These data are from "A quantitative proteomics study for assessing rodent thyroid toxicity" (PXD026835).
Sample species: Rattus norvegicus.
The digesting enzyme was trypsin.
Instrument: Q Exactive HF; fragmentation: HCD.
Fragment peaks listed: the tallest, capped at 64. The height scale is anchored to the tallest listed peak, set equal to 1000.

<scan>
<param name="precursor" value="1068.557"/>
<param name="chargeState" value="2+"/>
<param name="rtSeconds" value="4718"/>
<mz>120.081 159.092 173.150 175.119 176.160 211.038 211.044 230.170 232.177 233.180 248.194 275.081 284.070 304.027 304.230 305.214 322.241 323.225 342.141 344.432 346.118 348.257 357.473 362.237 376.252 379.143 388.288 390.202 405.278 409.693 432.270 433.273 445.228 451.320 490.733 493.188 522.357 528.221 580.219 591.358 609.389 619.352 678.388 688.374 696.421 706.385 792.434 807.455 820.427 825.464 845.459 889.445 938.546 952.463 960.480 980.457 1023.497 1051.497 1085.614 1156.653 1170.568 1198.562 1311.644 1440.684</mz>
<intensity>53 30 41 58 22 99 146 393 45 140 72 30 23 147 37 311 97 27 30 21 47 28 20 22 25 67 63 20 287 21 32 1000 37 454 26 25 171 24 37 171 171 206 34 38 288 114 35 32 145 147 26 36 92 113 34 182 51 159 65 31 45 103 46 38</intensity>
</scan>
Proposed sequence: [TMTpro]-QWSNC[Carbamidomethyl]AFLESSAK[TMTpro]
Probability: 0.99
Elemental formula: C82[13C]14H148N20[15N]4O28S
Calculated monoisotopic mass: 2135.0967 Da
Matched intensity: 72%
Bond coverage: 12 of 12
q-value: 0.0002
What each peak is:
451.320	y1
522.357	y2
609.389	y3
696.421	y4
825.464	y5
938.546	y6
1085.614	y7
1156.653	y8
433.273	b1
619.352	b2
706.385	b3
820.427	b4
980.457	b5
1051.497	b6
1198.562	b7
1311.644	b8
1440.684	b9
807.455	y5-H2O
688.374	b3-H2O
405.278	a1
591.358	a2
678.388	a3
792.434	a4
952.463	a5
1023.497	a6
1170.568	a7
275.081	NC[Carbamidomethyl] internal
346.118	NC[Carbamidomethyl]A internal
379.143	C[Carbamidomethyl]AF internal
390.202	FLE internal
493.188	NC[Carbamidomethyl]AF internal
120.081	imm(F)
159.092	imm(W)
305.214	tag ion